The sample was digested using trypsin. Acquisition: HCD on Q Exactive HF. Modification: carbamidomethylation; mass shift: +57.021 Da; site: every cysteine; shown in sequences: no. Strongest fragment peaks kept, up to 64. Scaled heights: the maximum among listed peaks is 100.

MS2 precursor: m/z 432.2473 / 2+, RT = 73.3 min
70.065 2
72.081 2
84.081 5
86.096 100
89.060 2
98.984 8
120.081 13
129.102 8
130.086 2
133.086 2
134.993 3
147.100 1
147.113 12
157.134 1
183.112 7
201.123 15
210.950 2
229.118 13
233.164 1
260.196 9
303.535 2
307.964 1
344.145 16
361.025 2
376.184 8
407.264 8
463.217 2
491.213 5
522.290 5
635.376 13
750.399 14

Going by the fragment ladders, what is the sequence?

Neutral mass 862.480 Da (precursor m/z 432.2473, 2+).

y series, C-terminal end first, starting from the mass of water plus a proton (19.018):
y1 147.113: +128.095 = K
y2 260.196: +113.083 = L/I
y3 407.264: +147.068 = F
y4 522.290: +115.026 = D
y5 635.376: +113.086 = L/I
y6 750.399: +115.023 = D
Beyond the last y ion, up to the whole peptide (MH+): 113.09 = L/I

Matched to LDLDFLK, 862.480 Da calc. The mass differences alone cannot distinguish L from I.

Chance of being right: 99%
Interpreted peaks:
86.096: immonium L/I
344.145: int(DLD)
201.123: a2
750.399: y6
635.376: y5
229.118: b2
120.081: immonium F
147.113: y1
260.196: y2
129.102: y1-H2O
407.264: y3
376.184: int(LDF)
522.290: y4
491.213: int(DLDF)
84.081: immonium K-NH3
130.086: y1-NH3